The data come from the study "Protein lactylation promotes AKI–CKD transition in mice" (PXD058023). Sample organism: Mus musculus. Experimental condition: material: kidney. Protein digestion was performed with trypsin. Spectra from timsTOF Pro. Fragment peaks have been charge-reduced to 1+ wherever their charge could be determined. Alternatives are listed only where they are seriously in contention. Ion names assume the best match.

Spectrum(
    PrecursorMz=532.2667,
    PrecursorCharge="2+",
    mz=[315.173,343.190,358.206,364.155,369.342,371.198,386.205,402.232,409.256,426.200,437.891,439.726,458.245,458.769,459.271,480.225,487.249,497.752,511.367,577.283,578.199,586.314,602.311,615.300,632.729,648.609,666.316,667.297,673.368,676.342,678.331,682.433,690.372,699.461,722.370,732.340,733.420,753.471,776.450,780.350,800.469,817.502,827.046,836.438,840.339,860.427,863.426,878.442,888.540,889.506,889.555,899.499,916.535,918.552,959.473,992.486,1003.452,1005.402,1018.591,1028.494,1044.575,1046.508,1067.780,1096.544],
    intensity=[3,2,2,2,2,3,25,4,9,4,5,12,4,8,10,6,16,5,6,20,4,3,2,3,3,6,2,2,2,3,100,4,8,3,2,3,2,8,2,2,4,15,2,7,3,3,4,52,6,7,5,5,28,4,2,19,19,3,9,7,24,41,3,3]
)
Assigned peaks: y5+ (577.28) | y6+ +T (678.33) | y7+ +K[Lactyl] (878.44) | y7++ (439.73) | y8+ +N (992.49) | b3+ +ANK[Lactyl] (386.21) | b4+ +T (487.25) | b5+ +V (586.31) | y7-H2O+ (860.43) | a3+ (358.21)
Shortlist:
1) ANK[Lactyl]TVDDTK	fair, 75%